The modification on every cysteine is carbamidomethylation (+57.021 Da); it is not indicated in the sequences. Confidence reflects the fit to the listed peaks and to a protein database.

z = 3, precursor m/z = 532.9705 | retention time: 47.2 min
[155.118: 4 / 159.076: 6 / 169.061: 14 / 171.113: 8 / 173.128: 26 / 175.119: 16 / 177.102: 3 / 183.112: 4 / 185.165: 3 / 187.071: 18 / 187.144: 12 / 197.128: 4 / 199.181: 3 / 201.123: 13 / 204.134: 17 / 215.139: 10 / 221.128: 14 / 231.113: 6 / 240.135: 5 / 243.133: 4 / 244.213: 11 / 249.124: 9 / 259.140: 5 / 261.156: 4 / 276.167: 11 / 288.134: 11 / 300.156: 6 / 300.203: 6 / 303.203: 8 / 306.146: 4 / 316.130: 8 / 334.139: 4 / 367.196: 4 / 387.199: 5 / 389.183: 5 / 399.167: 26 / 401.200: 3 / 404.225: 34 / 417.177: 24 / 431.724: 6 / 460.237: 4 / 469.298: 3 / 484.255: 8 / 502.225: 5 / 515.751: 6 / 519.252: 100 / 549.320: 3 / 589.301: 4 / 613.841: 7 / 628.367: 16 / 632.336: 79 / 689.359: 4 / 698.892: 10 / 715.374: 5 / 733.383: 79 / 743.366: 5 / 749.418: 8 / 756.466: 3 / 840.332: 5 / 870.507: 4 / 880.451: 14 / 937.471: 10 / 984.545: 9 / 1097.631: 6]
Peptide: VTGIELNNKPVEVGK - 99%
PTMs: none
Chemical formula: C70H121N19O23
Theoretical neutral mass: 1595.8883 Da
Error: +0.9 ppm
Bonds covered: 10 of 14
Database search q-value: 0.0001
From protein: Eukaryotic translation initiation factor 5B (EHI_127340, C4LX06)
Protein's organism: Entamoeba histolytica
Measured neutral mass: 1595.890 Da
Assigned peaks: a2 = 173.13 | y2 = 204.13 | y6 = 628.37 | b2 = 201.12 | y13++ = 698.89 | y9 = 984.55 | y14++ = 749.42 | y3 = 303.20 | y11++ = 613.84 | y10 = 1097.63 | b3-H2O = 240.14 | y8 = 870.51 | b2-H2O = 183.11 | y7 = 756.47 | y10++ = 549.32
Probably co-isolated: EGFTLDQTR, charge 2, m/z 533.76; its peaks: y1 = 175.12 | b2 = 187.07 | y2 = 276.17 | b3 = 334.14 | y3 = 404.23 | y4 = 519.25 | y5 = 632.34 | y6 = 733.38 | y7 = 880.45 | y8 = 937.47

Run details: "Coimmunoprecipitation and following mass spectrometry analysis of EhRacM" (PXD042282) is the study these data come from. The sample material stems from Entamoeba histolytica HM-1:IMSS. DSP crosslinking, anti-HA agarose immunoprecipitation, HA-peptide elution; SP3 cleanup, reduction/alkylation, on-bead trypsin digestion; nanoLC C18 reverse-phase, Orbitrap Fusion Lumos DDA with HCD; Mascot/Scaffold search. Sample details: strain: HM-1:IMSS; material: trophozoites; genotype: HA-EhRacM overexpression; treatment: DSP crosslinking; medium: BIS medium; extract: anti-HA co-immunoprecipitation eluate. Protein digestion was performed with trypsin. Source instrument: Orbitrap Fusion Lumos.